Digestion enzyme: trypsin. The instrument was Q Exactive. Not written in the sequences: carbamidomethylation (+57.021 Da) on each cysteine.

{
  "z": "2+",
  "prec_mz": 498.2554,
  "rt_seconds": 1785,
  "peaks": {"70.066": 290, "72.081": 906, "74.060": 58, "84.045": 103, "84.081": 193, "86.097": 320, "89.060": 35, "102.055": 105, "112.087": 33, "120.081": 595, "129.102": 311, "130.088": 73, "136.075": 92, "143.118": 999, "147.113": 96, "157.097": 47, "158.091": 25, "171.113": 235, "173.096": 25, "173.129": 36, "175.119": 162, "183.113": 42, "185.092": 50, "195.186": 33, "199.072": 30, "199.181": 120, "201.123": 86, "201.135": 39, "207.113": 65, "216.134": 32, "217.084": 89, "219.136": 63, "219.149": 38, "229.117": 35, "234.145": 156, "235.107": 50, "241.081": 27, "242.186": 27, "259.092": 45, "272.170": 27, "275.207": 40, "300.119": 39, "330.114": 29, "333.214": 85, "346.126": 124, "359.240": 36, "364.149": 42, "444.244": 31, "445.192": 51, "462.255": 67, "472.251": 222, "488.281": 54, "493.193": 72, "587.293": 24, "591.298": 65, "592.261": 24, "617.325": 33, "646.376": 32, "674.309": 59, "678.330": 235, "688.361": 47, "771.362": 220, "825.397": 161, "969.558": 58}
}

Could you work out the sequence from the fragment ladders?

The 2+ precursor at m/z 498.2554 corresponds to a neutral mass of 994.496 Da.

y ladder from the C-terminus, baseline water + proton = 19.018:
y1 147.113: +128.095 = K
y2 234.145: +87.032 = S
y3 333.214: +99.069 = V
y4 462.255: +129.041 = E
y5 591.298: +129.043 = E
y6 678.330: +87.032 = S
y7 825.397: +147.067 = F
Gap between the last y ion and the whole peptide (MH+): 170.11 = a gap consistent with A + V, or G + L/I

That gives (170.11 Da)FSEEVSK; these steps do not settle the rest.

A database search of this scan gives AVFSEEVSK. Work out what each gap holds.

- AV: calculated 170.106, observed 170.11
Total: 994.497 Da calculated, 994.496 Da from the precursor.

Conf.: 0.99
Interpreted peaks: y1 at 147.11 | y2 at 234.15 | y3 at 333.21 | y4 at 462.26 | y5 at 591.30 | y6 at 678.33 | y7 at 825.40 | b2 at 171.11 | y1-H2O at 129.10 | y1-NH3 at 130.09 | y2-H2O at 216.13 | y4-H2O at 444.24 | a2 at 143.12 | internal-EV-CO at 201.12 | internal-FS-CO at 207.11 | internal-EV at 229.12 | internal-FS at 235.11 | internal-EE-H2O at 241.08 | internal-EE at 259.09 | internal-SEE at 346.13 | internal-FSE at 364.15 | internal-SEEV at 445.19 | internal-FSEE at 493.19 | imm. V at 72.08 | imm. E-H2O at 84.05 | imm. K-NH3 at 84.08 | imm. E at 102.06 | imm. F at 120.08